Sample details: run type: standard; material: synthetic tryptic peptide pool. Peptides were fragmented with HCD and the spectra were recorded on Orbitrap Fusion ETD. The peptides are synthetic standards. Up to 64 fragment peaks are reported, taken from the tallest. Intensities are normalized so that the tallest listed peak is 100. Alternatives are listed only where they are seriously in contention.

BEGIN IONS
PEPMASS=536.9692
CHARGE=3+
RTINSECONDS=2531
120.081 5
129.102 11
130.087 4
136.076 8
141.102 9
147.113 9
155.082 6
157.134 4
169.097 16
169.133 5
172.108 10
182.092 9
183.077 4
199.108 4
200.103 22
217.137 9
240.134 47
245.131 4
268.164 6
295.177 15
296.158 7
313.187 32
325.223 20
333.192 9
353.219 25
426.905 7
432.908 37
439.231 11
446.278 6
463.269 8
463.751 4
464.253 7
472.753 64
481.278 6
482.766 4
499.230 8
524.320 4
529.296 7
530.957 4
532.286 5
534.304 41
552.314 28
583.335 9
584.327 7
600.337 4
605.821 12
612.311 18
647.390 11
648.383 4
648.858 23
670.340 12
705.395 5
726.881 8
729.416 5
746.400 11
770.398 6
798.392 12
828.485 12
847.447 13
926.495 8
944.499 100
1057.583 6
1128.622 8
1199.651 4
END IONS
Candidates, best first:
1. QAIPAALPTYHLWK | 0.99
Modifications: none; Formula: C78H117N19O18; Calculated monoisotopic mass: 1607.8824 Da; Share of listed intensity explained: 82%; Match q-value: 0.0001; Neutral mass: 1607.886 Da; Stretches of unproven order: Q1-A2
Fragment annotation: 147.11 [y1]; 333.19 [y2]; 446.28 [y3]; 583.34 [y4]; 746.40 [y5]; 847.45 [y6]; 944.50 [y7]; 472.75 [y7²⁺]; 1057.58 [y8]; 529.30 [y8²⁺]; 1128.62 [y9]; 1199.65 [y10]; 600.34 [y10²⁺]; 648.86 [y11²⁺]; 432.91 [y11³⁺]; 705.40 [y12²⁺]; 200.10 [b2]; 313.19 [b3]; 481.28 [b5]; 552.31 [b6]; 129.10 [y1-H2O]; 130.09 [y1-NH3]; 926.50 [y7-H2O]; 463.75 [y7-H2O²⁺]; 182.09 [b2-H2O]; 183.08 [b2-NH3]; 295.18 [b3-H2O]; 296.16 [b3-NH3]; 463.27 [b5-H2O]; 464.25 [b5-NH3]; 534.30 [b6-H2O]; 647.39 [b7-H2O]; 172.11 [a2]; 524.32 [a6]; 141.10 [internal PA-CO]; 169.10 [internal PA]; 199.11 [internal PT]; 240.13 [internal PAA]; 353.22 [internal AIPA]; 499.23 [internal PTYH]; 612.31 [internal PTYHL]; 798.39 [internal PTYHLW]; 136.08 [immonium Y]; 648.38 [b7-H2O 13C]